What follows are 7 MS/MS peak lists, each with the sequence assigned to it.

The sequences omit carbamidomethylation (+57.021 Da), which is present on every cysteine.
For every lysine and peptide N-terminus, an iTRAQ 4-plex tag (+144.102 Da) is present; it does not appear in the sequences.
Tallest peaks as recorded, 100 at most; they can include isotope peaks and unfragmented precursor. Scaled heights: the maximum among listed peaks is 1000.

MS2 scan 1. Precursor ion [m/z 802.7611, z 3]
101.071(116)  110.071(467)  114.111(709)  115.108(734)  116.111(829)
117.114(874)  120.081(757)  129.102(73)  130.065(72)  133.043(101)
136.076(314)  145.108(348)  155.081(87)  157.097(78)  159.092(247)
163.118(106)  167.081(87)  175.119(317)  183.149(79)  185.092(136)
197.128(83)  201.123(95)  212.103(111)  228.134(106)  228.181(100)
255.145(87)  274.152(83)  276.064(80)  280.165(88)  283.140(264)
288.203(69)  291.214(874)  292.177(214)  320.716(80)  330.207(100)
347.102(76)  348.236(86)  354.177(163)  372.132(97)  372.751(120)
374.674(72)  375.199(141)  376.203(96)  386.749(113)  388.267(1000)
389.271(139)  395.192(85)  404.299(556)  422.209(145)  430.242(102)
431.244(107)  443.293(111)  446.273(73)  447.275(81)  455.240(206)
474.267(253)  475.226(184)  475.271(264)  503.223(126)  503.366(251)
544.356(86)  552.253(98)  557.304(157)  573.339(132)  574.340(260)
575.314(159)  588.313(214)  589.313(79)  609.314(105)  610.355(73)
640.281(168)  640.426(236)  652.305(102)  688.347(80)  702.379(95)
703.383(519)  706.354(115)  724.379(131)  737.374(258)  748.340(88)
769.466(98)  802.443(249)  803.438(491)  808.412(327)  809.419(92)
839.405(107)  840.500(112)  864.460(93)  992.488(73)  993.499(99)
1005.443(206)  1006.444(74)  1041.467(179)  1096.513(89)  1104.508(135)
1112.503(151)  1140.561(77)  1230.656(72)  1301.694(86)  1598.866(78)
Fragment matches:
101.071 → imm(Q)
110.071 → imm(H)
114.111 → tag reporter
115.108 → tag reporter
116.111 → tag reporter
117.114 → tag reporter
120.081 → imm(F)
136.076 → imm(Y)
145.108 → tag ion
283.140 → int PGQ
291.214 → y1
292.177 → b1
320.716 → y4^2
354.177 → int PGQA
404.299 → y2
455.240 → b2
503.366 → y3
609.314 → b4
640.426 → y4
737.374 → b5
769.466 → y5
808.412 → b6
809.419 → b6 13C
840.500 → y6
992.488 → b8
1230.656 → y9
1301.694 → y10
1598.866 → y13
Best candidate: FYPGQAPSLAENFAEHVLK (99%)

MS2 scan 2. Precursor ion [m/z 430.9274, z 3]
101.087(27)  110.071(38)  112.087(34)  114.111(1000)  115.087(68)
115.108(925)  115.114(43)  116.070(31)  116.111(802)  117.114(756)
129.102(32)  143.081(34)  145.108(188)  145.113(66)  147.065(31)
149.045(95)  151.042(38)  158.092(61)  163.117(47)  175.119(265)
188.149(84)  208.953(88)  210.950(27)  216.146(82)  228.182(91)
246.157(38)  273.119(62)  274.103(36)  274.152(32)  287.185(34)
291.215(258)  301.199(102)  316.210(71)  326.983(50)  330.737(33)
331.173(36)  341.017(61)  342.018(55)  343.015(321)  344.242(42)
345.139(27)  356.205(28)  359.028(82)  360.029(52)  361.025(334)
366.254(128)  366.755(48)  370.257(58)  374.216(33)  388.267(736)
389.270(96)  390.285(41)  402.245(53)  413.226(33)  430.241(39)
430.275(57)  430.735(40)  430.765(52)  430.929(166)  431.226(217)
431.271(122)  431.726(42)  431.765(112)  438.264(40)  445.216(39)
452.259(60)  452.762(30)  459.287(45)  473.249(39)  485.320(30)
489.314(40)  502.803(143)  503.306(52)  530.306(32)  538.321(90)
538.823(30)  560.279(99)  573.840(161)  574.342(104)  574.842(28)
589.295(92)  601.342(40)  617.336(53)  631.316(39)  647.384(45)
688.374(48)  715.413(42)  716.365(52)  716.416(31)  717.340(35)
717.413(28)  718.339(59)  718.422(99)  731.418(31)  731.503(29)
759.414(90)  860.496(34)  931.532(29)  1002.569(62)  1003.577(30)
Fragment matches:
114.111 → tag reporter
115.108 → tag reporter
115.114 → tag reporter
116.111 → tag reporter
117.114 → tag reporter
145.108 → tag ion
188.149 → a1
216.146 → b1
274.103 → int SGE
287.185 → b2
291.215 → y1
330.737 → y3^2
345.139 → int ASGE
356.205 → b3-H2O
366.254 → y4^2
366.755 → y4^2 13C
370.257 → y2-H2O
374.216 → b3
388.267 → y2
389.270 → y2 13C
413.226 → b4-H2O
430.929 → precursor^3
452.259 → b7^2
452.762 → b7^2 13C
459.287 → y6^2
502.803 → y7^2
503.306 → y7^2 13C
530.306 → int GEAK
538.321 → y8^2
538.823 → y8^2 13C
560.279 → b5
631.316 → b6
731.503 → y4
Best candidate: AASGEAKPK (99%)

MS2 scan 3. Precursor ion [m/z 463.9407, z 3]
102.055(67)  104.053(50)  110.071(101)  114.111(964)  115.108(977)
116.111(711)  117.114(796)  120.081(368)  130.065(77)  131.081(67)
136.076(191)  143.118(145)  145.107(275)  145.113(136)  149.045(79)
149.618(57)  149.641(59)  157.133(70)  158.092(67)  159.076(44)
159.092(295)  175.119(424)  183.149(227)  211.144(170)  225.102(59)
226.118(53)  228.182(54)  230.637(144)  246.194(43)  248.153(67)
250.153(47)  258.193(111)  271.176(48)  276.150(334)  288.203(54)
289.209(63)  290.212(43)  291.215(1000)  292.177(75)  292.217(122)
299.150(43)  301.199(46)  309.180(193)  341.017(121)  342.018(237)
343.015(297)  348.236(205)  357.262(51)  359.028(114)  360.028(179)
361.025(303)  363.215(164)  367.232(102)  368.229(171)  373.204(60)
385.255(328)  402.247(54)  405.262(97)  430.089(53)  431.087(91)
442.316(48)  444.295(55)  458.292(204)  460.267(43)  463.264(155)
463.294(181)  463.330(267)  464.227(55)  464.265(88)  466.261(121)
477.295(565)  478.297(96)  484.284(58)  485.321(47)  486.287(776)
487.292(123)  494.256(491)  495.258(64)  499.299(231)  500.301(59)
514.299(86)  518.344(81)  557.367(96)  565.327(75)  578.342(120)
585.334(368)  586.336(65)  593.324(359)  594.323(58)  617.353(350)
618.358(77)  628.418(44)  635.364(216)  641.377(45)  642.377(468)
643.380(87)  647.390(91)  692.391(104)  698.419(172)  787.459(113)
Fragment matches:
102.055 → imm(E)
104.053 → imm(M)
114.111 → tag reporter
115.108 → tag reporter
116.111 → tag reporter
117.114 → tag reporter
120.081 → imm(F)
158.092 → y1-NH3
175.119 → y1
271.176 → y2-NH3
288.203 → y2
292.177 → b1
363.215 → b2
368.229 → y3-NH3
385.255 → y3
466.261 → a3
494.256 → b3
495.258 → b3 13C
514.299 → y4
565.327 → a4
585.334 → y5
586.336 → y5 13C
593.324 → b4
594.323 → b4 13C
692.391 → b5
698.419 → y6
787.459 → b6-H2O
Best candidate: FAMVVIAEPLR (99%)

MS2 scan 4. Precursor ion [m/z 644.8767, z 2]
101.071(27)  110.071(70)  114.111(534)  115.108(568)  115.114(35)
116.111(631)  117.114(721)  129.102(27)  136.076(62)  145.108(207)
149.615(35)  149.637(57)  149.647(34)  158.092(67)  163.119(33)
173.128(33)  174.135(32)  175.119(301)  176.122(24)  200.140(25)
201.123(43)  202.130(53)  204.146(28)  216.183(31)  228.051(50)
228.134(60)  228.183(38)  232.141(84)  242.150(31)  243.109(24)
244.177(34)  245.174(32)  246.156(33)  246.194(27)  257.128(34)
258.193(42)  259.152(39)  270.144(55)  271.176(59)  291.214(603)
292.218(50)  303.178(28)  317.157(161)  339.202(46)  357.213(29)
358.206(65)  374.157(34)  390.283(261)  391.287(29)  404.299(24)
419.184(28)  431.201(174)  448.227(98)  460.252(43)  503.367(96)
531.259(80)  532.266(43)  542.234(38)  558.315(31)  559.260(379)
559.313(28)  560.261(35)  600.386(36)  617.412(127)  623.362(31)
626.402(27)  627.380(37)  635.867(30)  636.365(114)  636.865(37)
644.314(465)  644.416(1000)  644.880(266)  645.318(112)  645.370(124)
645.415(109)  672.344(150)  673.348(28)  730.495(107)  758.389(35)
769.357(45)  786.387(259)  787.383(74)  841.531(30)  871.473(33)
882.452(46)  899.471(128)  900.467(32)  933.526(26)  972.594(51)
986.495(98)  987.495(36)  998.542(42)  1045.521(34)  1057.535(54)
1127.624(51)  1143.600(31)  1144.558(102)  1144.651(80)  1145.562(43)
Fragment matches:
101.071 → imm(Q)
114.111 → tag reporter
115.108 → tag reporter
115.114 → tag reporter
116.111 → tag reporter
117.114 → tag reporter
145.108 → tag ion
174.135 → a1
200.140 → int LN-CO
202.130 → b1
228.134 → int LN
242.150 → int QL
243.109 → int NQ
291.214 → y1
292.218 → y1 13C
317.157 → b2
390.283 → y2
391.287 → y2 13C
431.201 → b3
503.367 → y3
542.234 → b4-NH3
559.260 → b4
560.261 → b4 13C
600.386 → y4-NH3
617.412 → y4
635.867 → precursor-H2O^2
636.365 → precursor-NH3^2
636.865 → precursor-NH3^2 13C
644.880 → precursor^2
672.344 → b5
673.348 → b5 13C
730.495 → y5
758.389 → a6
769.357 → b6-NH3
786.387 → b6
841.531 → y6-NH3
871.473 → a7
882.452 → b7-NH3
899.471 → b7
900.467 → b7 13C
972.594 → y7
998.542 → b8
Best candidate: GDNQLNLVK (99%)

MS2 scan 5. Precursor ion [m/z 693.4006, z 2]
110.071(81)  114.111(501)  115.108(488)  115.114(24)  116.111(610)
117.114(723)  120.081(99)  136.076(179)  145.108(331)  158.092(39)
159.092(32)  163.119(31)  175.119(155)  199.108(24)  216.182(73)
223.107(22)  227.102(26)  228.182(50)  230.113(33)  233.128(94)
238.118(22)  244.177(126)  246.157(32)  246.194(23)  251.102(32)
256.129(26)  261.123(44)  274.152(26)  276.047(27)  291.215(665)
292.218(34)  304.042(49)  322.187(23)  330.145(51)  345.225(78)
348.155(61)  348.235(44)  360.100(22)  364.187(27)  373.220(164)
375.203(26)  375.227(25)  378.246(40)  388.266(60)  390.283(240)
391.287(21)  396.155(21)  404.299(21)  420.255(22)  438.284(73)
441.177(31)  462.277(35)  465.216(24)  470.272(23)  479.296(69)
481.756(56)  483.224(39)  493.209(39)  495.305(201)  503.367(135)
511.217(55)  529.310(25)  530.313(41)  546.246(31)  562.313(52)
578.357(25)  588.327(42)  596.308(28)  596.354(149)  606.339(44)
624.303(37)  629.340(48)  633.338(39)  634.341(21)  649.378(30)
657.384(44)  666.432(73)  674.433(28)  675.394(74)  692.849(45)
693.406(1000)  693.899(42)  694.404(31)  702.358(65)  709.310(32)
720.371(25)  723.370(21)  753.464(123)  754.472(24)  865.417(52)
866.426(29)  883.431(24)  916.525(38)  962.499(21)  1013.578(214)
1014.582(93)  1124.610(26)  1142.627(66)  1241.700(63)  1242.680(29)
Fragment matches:
114.111 → tag reporter
115.108 → tag reporter
115.114 → tag reporter
116.111 → tag reporter
117.114 → tag reporter
136.076 → imm(Y)
145.108 → tag ion
199.108 → int EP-CO
216.182 → a1
223.107 → int YS-CO
227.102 → int EP
233.128 → int PY-CO
244.177 → b1
251.102 → int YS
261.123 → int PY
291.215 → y1
292.218 → y1 13C
330.145 → int PYS-H2O
345.225 → a2
348.155 → int PYS
364.187 → int SYL
373.220 → b2
390.283 → y2
391.287 → y2 13C
470.272 → b3
503.367 → y3
511.217 → int PYSY
624.303 → int PYSYL
633.338 → b4
634.341 → b4 13C
666.432 → y4
702.358 → b5-H2O
720.371 → b5
723.370 → int PYSYLV
753.464 → y5
754.472 → y5 13C
865.417 → b6-H2O
866.426 → b6-H2O 13C
883.431 → b6
916.525 → y6
1013.578 → y7
1014.582 → y7 13C
1124.610 → y8-H2O
1142.627 → y8
Best candidate: VEPYSYLVK (99%)

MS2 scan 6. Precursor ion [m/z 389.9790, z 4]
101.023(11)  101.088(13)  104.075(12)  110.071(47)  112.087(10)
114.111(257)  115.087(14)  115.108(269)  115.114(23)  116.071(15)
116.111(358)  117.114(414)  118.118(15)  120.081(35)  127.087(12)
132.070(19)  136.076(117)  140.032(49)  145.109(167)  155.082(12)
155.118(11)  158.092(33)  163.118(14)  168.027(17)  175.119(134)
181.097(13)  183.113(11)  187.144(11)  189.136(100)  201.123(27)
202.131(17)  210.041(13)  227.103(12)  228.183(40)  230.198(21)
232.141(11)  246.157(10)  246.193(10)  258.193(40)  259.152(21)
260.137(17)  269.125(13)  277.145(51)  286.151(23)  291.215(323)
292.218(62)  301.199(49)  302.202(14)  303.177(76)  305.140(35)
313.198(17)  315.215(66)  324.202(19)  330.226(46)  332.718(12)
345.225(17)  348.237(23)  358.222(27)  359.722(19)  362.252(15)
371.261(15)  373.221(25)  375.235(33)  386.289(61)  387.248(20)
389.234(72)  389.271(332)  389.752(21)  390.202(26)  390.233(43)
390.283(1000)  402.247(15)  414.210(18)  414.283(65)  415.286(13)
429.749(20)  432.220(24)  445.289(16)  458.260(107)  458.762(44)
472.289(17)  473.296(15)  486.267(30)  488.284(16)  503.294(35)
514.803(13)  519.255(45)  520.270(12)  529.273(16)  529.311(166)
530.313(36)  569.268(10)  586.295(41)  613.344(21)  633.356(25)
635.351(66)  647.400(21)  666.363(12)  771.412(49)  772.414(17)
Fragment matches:
112.087 → imm(R-NH3)
114.111 → tag reporter
115.108 → tag reporter
115.114 → tag reporter
116.111 → tag reporter
117.114 → tag reporter
118.118 → tag reporter 13C
145.109 → tag ion
158.092 → y1-NH3
175.119 → y1
230.198 → a1
258.193 → b1
286.151 → y2-NH3
303.177 → y2
315.215 → b2
386.289 → a3
387.248 → int GKG
414.210 → y3-H2O
414.283 → b3
415.286 → b3 13C
429.749 → y6^2
432.220 → y3
458.260 → y7^2
458.762 → y7^2 13C
514.803 → y8^2
529.273 → y4
529.311 → b4
530.313 → b4 13C
569.268 → y5-NH3
586.295 → y5
Best candidate: LGVDIGKGPEQR (99%)

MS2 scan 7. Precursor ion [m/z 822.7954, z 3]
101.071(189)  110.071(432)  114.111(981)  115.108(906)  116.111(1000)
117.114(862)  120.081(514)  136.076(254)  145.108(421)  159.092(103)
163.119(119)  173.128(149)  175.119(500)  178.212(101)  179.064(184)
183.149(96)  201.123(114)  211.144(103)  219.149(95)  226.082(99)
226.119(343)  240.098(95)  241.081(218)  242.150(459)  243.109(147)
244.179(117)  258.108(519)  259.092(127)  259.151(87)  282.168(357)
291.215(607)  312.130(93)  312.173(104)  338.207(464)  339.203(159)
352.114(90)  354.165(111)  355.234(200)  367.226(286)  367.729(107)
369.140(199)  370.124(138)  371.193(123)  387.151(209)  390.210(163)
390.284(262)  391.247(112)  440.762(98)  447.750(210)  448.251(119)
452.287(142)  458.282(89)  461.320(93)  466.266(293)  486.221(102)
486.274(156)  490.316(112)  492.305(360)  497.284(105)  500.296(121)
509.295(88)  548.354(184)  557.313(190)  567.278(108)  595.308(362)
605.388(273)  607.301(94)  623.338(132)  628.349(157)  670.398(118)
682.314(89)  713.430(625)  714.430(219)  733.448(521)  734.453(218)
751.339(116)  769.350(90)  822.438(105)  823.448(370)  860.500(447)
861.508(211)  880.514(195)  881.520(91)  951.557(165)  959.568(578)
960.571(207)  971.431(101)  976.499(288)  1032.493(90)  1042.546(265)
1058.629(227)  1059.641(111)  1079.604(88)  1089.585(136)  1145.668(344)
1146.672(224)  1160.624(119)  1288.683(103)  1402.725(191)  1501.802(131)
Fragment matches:
101.071 → imm(Q)
110.071 → imm(H)
114.111 → tag reporter
115.108 → tag reporter
116.111 → tag reporter
117.114 → tag reporter
120.081 → imm(F)
145.108 → tag ion
175.119 → y1
282.168 → b1
339.203 → int PQI
355.234 → int ILQ
367.226 → b5^2
367.729 → b5^2 13C
440.762 → b6^2
452.287 → int PILQ
486.274 → int FPQI
492.305 → b3
605.388 → b4
713.430 → y6
714.430 → y6 13C
733.448 → b5
734.453 → b5 13C
860.500 → y7
861.508 → y7 13C
880.514 → b6
881.520 → b6 13C
951.557 → b7
959.568 → y8
960.571 → y8 13C
1058.629 → y9
1059.641 → y9 13C
1079.604 → b8
1145.668 → y10
1146.672 → y10 13C
Best candidate: HPILQFAQNQSVVFPQITVR (99%)

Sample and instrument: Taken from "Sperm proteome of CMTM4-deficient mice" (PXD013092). The origin of the sample is Mus musculus. The sample: material: sperm; itraq mix: Cmtm4 knockout and wild type. The proteins had been digested by trypsin. Instrument for these spectra: Q Exactive.